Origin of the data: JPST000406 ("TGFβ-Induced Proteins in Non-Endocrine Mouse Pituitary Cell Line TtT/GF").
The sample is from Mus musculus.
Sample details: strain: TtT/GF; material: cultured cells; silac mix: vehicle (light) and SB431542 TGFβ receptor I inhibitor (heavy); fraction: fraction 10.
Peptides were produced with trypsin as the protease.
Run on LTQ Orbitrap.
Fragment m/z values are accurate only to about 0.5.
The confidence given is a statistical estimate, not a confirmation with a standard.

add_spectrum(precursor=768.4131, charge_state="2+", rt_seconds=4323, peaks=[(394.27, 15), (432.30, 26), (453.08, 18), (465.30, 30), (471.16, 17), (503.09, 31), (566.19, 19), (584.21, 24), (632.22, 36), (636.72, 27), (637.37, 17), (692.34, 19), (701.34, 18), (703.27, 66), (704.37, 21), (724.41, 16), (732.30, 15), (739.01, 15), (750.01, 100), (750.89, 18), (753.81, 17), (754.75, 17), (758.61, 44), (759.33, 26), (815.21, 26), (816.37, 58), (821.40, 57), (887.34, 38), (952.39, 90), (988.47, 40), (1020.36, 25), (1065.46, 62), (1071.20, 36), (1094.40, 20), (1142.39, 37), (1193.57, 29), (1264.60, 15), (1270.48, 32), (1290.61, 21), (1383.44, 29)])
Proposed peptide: SPSAQLMEQVAQLK[+6.0201]
Match confidence: almost certain, 99%
Other possibilities: none
Mods: a heavy SILAC label on K14
Monoisotopic mass: 1534.8121 Da
Cleavages seen: 10 of 13
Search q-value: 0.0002
Source protein: Dynactin subunit 1 (Dctn1, O08788)
Taxon: Mus musculus
Matched peaks: y(3) 394.27 | y(4) 465.30 | y(6) 692.34 | y(7) 821.40 | y(8) 952.39 | y(9) 1065.46 | y(10) 1193.57 | y(11) 1264.60 | b(5) 471.16 | b(6) 584.21 | b(11) 1142.39 | b(12) 1270.48 | b(13) 1383.44 | b(5)-H2O 453.08 | b(6)-H2O 566.19 | precursor-H2O 2+ 759.33